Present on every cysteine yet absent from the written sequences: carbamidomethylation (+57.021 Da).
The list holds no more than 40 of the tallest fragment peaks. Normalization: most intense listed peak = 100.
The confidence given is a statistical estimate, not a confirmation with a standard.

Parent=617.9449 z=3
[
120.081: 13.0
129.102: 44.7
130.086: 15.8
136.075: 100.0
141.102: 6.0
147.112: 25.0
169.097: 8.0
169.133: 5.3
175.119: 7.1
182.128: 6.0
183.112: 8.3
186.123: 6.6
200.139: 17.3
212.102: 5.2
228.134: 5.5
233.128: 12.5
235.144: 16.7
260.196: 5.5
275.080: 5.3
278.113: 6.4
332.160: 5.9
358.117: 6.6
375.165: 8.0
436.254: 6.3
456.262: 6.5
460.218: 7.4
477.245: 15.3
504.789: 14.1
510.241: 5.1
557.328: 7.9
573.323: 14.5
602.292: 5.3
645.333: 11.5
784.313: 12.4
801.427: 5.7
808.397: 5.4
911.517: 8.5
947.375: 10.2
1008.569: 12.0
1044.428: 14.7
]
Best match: AKYNPAYPYNCTMMK
Probability: 0.99
Modifications: only the fixed ones
Molecular formula: C82H122N20O23S3
Theoretical neutral mass: 1850.8154 Da
Precursor error: -1.4 ppm
Share of listed intensity explained: 68%
Cleavages seen: 8 of 14
Taxon: Kuenenia stuttgartiensis
Order not shown by the fragments: A1-K2, Y3-N4, P5-A6, N10-C11, T12-M14
Marked peaks:
147.112 y1
510.241 y4
784.313 y6
947.375 y7
1044.428 y8
200.139 b2
477.245 b4
645.333 b6
808.397 b7
129.102 y1-H2O
130.086 y1-NH3
182.128 b2-H2O
183.112 b2-NH3
460.218 b4-NH3
141.102 int(PA-CO)
169.097 int(PA)
212.102 int(NP)
275.080 int(NC)
278.113 int(YN)
332.160 int(PAY)
375.165 int(YNP)
136.075 imm. Y

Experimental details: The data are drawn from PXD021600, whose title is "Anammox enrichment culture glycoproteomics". The study's record names Candidatus Kuenenia stuttgartensis and Candidatus Brocadia sapporoensis. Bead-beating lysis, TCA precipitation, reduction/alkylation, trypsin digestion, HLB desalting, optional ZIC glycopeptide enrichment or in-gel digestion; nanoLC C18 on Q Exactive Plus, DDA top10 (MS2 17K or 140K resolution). Enzymatic digestion was performed using trypsin. The technique used to fragment the peptides was HCD.